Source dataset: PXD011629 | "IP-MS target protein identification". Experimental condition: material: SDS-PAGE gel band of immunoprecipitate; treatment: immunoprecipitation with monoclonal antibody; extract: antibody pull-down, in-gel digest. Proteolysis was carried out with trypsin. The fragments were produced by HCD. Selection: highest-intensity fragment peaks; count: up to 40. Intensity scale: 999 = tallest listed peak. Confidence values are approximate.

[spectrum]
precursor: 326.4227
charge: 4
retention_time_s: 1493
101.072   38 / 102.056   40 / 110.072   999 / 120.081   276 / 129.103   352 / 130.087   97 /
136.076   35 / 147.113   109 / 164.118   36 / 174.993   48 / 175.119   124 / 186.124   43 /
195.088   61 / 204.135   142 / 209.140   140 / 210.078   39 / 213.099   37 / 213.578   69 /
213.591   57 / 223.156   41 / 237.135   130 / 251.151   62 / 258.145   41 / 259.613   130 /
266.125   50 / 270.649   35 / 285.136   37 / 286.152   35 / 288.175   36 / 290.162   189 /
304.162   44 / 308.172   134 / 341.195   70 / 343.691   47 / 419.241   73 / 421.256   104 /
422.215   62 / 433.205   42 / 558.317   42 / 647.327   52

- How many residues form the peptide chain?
  11 residues in total.

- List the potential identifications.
  1. HVALHQEFHGK	secure, 99%

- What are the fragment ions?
  147.113 → y1+
204.135 → y2+
341.195 → y3+
237.135 → b2+
308.172 → b3+
421.256 → b4+
558.317 → b5+
343.691 → b6++
129.103 → y1-H2O+
130.087 → y1-NH3+
186.124 → y2-H2O+
433.205 → y7-NH3++
290.162 → b3-H2O+
209.140 → a2+
195.088 → int(HG)
223.156 → int(LH-CO)
251.151 → int(LH)
266.125 → int(HQ)
285.136 → int(FH)
101.072 → imm Q
102.056 → imm E
110.072 → imm H
120.081 → imm F

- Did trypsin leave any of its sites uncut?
  Missed cleavages: none.

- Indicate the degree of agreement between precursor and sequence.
  That is an error of -0.9 ppm, since the calculated m/z is 326.4230.

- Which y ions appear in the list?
  y1, y2 and y3.

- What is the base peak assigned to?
  It is imm H at m/z 110.072: the immonium ion of histidine.